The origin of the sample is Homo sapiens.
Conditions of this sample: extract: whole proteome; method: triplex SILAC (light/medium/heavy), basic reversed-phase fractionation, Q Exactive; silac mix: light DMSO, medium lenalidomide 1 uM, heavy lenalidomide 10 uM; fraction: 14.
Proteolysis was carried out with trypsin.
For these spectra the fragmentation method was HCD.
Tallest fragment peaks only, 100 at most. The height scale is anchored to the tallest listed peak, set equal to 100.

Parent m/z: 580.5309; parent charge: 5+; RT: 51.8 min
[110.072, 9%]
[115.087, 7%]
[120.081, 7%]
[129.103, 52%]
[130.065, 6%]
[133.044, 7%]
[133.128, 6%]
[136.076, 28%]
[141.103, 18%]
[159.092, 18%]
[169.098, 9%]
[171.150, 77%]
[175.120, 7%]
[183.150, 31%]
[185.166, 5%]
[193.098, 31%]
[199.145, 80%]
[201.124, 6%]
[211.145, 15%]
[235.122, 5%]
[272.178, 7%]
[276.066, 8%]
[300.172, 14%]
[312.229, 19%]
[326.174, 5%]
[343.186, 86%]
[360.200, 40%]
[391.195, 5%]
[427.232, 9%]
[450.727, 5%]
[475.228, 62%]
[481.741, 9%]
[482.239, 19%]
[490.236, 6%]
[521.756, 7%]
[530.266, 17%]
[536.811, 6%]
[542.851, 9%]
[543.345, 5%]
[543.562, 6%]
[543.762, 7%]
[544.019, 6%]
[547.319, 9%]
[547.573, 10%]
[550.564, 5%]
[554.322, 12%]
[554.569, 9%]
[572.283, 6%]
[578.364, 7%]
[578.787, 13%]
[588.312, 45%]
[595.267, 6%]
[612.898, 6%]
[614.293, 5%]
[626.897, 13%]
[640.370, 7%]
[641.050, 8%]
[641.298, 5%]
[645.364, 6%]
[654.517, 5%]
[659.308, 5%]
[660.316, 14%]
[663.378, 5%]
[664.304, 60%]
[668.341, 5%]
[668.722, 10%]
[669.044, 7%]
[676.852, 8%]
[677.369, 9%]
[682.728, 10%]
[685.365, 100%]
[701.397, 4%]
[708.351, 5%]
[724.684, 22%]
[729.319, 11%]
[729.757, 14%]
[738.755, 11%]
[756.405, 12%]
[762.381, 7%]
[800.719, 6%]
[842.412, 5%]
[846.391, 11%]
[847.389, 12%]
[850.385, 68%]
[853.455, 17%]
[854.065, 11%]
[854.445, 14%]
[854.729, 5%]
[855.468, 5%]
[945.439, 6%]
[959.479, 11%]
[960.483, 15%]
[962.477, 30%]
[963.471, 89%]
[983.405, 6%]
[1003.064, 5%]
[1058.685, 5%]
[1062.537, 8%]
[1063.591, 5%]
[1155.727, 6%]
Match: KFDKWQEPPPVKQVKPLPAPLDGQR - 99%
Mass error: +9.1 ppm
Bonds covered: 12 of 24
Protein match: U4/U6 small nuclear ribonucleoprotein Prp31 (PRPF31, Q8WWY3)
Location: 327-351
Taxon: Homo sapiens
Neutral mass: 2897.618 Da
Explained peaks: imm F (120.081); imm W (159.092); y1+ (175.120); internal PLD (326.174); y6++ (343.186); y3+ (360.200); b3+ (391.195); y8++ (427.232); y4+ (475.228); b7++ (481.741); b8-NH3++ (521.756); b8++ (530.266); internal KWQE (572.283); y5+ (588.312); y6-NH3+ (668.341); b11++ (676.852); b17+++ (682.728); y6+ (685.365); y13-NH3++ (701.397); b19+++ (738.755); y7+ (756.405); y8+ (853.455); b7+ (962.477); y10+ (1063.591)